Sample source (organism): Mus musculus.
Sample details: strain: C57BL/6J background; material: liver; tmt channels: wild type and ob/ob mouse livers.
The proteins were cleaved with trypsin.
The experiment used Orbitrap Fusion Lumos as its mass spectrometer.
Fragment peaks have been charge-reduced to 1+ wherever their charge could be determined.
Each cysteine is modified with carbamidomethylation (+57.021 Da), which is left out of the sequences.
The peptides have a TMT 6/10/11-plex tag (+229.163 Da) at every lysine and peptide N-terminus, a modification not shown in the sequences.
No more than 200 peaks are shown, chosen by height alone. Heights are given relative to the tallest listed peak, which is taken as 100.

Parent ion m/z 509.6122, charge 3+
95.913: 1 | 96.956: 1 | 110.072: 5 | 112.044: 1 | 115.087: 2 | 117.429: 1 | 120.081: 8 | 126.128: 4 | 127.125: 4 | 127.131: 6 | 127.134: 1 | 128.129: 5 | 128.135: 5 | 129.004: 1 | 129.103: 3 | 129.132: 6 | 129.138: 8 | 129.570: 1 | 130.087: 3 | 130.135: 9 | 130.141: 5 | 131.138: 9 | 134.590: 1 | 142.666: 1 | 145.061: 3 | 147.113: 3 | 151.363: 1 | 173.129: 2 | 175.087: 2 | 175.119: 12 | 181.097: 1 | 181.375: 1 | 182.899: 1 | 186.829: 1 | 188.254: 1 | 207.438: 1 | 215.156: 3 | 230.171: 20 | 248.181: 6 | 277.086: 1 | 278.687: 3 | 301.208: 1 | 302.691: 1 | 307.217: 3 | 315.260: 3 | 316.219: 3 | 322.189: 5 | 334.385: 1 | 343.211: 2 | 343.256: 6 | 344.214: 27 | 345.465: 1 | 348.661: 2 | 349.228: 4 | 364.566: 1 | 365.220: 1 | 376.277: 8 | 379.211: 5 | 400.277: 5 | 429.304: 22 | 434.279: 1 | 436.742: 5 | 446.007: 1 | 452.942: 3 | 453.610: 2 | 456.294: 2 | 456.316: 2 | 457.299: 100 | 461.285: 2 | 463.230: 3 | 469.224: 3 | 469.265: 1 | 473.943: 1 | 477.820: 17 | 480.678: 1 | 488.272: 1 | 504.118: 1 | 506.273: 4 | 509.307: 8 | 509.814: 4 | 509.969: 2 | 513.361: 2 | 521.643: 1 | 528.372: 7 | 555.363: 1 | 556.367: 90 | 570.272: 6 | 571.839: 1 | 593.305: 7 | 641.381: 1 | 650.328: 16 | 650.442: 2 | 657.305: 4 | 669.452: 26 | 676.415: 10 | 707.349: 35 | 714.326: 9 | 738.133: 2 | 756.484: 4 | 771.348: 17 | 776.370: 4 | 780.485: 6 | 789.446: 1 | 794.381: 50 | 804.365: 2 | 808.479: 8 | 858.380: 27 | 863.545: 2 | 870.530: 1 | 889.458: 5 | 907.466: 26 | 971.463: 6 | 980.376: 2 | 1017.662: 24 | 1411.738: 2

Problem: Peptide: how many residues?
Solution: Its length is 12 residues.

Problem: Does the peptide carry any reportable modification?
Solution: Reportable modification: yes; oxidation on M10.

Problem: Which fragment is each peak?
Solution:
175.119  y1
322.189  y2
469.224  y3
570.272  y4
657.305  y5
714.326  y6
771.348  y7
858.380  y8
971.463  y9
344.214  b1
457.299  b2
556.367  b3
669.452  b4
756.484  b5
870.530  b7
506.273  y4-CH4SO
593.305  y5-CH4SO
650.328  y6-CH4SO
348.661  y6-H2O++
707.349  y7-CH4SO
794.381  y8-CH4SO
907.466  y9-CH4SO
316.219  a1
429.304  a2
528.372  a3
145.061  int(SG)
120.081  Imm-F
230.171  intact tag
126.128  reporter
127.125  reporter
127.131  reporter
127.134  reporter
128.129  reporter
128.135  reporter
129.132  reporter
129.138  reporter
130.135  reporter
130.141  reporter
131.138  reporter

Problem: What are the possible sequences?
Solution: NIVLSGGSTM[+15.9949]FR (confidence 99%)